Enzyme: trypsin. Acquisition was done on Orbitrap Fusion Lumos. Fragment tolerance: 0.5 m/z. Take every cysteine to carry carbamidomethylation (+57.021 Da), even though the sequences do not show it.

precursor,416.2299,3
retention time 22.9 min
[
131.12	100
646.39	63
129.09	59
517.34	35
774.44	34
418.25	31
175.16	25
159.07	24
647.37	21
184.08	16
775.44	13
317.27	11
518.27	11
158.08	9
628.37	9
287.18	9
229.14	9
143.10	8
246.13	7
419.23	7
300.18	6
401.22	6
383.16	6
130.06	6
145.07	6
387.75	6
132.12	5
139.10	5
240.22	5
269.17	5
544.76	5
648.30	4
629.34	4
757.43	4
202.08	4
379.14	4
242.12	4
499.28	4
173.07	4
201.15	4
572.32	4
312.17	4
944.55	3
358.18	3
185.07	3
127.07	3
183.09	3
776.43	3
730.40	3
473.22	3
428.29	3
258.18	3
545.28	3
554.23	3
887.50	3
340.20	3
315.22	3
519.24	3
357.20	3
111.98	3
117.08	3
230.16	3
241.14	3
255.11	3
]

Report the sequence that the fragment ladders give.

Converting the precursor at m/z 416.2299 (3+) to neutral mass gives 1245.668 Da.

y-ion series, C-terminus onward, starting at 19.018 (water plus a proton):
y1 175.16: +156.14 = R
y2 246.13: +70.97 = A
y3 317.27: +71.14 = A
y4 418.25: +100.98 = T
y5 517.34: +99.09 = V
y6 646.39: +129.05 = E
y7 774.44: +128.05 = K/Q
y8 887.50: +113.06 = L/I
y9 944.55: +57.05 = G
From: last y ion; to: whole peptide (MH+); difference: 302.13 = a gap of unknown composition

b series, N-terminal residue first, counted from a proton (1.007):
b2 159.07: +158.06 = a gap, perhaps A + S, or G + T
b 473.22: +314.15 = a gap, perhaps K/Q + W
b 730.40: +257.18 = a gap, perhaps A + W, or C(+57.02) + P, or E + K/Q, or R + T

Across the two ladders, b 159.07 to the complement of y 944.55: 144.06 = a gap, perhaps G + S

Reading, N- to C-terminus: <gap 158.06><gap 144.06>GL(K/Q)EVTAAR (unresolved stretches are given as masses). Read L as L or I.

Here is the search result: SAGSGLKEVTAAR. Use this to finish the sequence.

SA weighs 158.069, for the gap of 158.06.
GS weighs 144.053, for the gap of 144.06.
Total: 1245.668 Da calculated, 1245.668 Da from the precursor.

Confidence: almost certain
Matched peaks: 131.12 [a2] | 158.08 [y1-NH3] | 159.07 [b2] | 175.16 [y1] | 229.14 [y2-NH3] | 246.13 [y2] | 300.18 [y3-NH3] | 317.27 [y3] | 387.75 [y7 2+] | 401.22 [y4-NH3] | 418.25 [y4] | 419.23 [y4 iso1] | 473.22 [b6] | 499.28 [y5-H2O] | 517.34 [y5] | 518.27 [y5 iso1] | 628.37 [y6-H2O] | 646.39 [y6] | 647.37 [y6 iso1] | 730.40 [b8] | 774.44 [y7] | 775.44 [y7 iso1] | 887.50 [y8] | 944.55 [y9]